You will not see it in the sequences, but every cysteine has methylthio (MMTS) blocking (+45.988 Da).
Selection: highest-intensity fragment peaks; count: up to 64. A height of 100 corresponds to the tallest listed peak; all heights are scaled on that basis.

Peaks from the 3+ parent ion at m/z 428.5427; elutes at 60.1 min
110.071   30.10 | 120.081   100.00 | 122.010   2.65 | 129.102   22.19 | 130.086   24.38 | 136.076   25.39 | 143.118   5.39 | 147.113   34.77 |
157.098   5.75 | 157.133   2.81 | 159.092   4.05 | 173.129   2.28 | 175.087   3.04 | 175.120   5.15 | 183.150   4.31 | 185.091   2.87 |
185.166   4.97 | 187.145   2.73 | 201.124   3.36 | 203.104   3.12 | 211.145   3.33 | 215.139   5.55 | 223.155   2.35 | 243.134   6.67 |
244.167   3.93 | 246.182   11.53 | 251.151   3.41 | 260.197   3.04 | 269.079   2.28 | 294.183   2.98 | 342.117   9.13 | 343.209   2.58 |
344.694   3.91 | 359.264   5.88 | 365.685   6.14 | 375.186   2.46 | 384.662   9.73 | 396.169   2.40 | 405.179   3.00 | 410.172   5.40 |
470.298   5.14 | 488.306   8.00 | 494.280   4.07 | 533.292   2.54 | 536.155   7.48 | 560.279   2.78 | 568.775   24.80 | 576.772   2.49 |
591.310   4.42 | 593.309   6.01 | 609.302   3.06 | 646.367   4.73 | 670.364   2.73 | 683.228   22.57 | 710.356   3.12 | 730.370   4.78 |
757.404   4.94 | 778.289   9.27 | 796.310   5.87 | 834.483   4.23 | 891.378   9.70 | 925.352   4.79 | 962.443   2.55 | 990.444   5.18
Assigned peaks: 147.113 is y1 +K, 246.182 is y2 +V, 359.264 is y3 +L, 488.306 is y4 +E, 494.280 is y8++, 568.775 is y9++ +C, 683.228 is b5, 342.117 is b5++, 796.310 is b6 +I, 925.352 is b7 +E, 129.102 is y1-H2O, 130.086 is y1-NH3, 470.298 is y4-H2O, 269.079 is a2, 215.139 is int. IE-CO, 243.134 is int. IE, 536.155 is int. CRDD, 120.081 is imm(F)
Matches:
1) FCRDDIELVK, 0.99
PTMs: only the fixed ones
Calculated monoisotopic mass: 1282.6050 Da
Intensity explained: 56%
Bonds covered: 7 of 9
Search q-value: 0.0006
Protein's organism: Rattus norvegicus
Order not fixed by the main ion series: R3-D5

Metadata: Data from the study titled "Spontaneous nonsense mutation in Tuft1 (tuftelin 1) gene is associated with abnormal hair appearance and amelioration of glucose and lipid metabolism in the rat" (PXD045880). The sample is from Rattus norvegicus. Liver powder solubilised in 1% SDS, reduced with TCEP, alkylated with MMTS, SP4 cleanup, Lys-C/trypsin digestion, C18 desalting; 50 cm C18 nanoLC, 120 min gradient, Orbitrap Exploris 480 DDA with FAIMS (-40/-60 V). Digested with trypsin. Acquisition details: instrument Orbitrap Exploris 480, fragmentation HCD.